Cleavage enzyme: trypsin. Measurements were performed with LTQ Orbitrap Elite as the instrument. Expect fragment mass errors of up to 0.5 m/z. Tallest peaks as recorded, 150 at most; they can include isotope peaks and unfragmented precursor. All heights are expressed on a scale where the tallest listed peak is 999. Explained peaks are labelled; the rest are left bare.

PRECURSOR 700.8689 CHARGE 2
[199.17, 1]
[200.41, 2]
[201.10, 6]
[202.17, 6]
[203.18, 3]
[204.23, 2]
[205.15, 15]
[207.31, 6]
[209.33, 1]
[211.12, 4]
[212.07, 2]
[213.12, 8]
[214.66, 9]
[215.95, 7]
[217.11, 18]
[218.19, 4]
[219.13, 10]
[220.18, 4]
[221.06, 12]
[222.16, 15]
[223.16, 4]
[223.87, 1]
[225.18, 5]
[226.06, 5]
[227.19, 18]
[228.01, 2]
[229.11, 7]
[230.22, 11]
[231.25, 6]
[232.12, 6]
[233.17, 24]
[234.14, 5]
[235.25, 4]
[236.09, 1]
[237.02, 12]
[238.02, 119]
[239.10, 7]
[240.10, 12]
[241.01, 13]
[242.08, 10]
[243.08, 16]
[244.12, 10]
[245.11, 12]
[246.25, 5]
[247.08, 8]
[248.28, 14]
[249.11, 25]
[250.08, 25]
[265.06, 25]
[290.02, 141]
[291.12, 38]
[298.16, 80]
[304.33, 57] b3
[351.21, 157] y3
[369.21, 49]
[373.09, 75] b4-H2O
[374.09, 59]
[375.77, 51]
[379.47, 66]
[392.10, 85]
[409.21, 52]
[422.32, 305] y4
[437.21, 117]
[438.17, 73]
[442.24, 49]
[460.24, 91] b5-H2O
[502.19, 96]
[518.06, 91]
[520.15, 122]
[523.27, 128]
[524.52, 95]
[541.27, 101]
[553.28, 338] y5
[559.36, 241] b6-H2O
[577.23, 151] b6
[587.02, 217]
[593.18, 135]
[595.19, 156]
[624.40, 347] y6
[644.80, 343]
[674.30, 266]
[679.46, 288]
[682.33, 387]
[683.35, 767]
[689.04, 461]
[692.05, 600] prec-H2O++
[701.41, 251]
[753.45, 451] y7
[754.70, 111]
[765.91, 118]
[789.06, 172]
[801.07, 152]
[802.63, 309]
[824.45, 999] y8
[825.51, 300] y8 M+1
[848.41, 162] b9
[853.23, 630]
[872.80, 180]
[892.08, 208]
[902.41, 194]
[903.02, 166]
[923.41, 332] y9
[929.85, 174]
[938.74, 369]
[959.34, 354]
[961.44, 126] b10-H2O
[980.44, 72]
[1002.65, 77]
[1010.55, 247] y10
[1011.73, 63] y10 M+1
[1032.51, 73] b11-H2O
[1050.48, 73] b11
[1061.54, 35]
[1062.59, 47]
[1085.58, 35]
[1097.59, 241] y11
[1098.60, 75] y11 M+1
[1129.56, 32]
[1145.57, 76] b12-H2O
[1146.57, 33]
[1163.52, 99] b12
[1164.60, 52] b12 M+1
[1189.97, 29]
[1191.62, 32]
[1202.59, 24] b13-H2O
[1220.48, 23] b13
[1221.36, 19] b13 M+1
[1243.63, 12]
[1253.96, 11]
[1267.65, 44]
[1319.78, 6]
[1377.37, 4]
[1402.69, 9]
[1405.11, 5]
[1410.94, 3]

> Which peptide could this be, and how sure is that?
1) FGVSSVAEAMALGR[+6.0201]: 0.99

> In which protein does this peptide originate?
DNA polymerase delta catalytic subunit (POLD1, P28340), residues 763 to 776.